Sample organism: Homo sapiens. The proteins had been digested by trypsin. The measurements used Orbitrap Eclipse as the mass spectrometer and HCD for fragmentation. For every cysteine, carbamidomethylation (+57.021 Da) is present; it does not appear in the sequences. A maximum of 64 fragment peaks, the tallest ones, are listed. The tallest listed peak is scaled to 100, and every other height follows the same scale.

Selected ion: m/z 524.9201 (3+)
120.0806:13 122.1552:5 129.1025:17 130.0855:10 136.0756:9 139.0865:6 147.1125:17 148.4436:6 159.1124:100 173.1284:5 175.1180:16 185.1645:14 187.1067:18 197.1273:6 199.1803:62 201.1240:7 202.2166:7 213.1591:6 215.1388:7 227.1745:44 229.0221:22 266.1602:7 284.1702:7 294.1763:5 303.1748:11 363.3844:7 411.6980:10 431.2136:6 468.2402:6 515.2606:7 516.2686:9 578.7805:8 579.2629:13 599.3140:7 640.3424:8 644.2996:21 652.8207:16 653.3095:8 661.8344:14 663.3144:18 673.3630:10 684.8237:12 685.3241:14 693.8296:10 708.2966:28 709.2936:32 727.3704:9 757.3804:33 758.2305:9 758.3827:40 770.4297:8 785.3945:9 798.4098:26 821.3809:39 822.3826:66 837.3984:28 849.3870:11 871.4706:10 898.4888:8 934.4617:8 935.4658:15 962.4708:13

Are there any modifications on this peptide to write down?
The answer is yes: oxidation on M12.

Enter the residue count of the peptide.
Residues: 14.

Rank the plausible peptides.
SVETGHLDGVFM(+15.99)HK
Certainty: 99%
Other contenders: none in contention

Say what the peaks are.
imm F 120.0806, y1-H2O 129.1025, y1-NH3 130.0855, y1 147.1125, a2 159.1124, b2 187.1067, y2-H2O 266.1602, y2 284.1702, y10++ 578.7805, y12-H2O++ 684.8237, y12-H2O++ isotope 685.3241, y12++ 693.8296, y7-CH4SO 785.3945, b8-H2O 821.3809, y7 849.3870, y8 962.4708

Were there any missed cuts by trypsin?
None present.

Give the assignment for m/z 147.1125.
m/z 147.1125 corresponds to y1, i.e. the last residue (K), charge 1+.

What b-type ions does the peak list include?
b2.

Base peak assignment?
Ion: a2. m/z: 159.1124. Corresponds to the first 2 residues (SV), charge 1+, minus CO.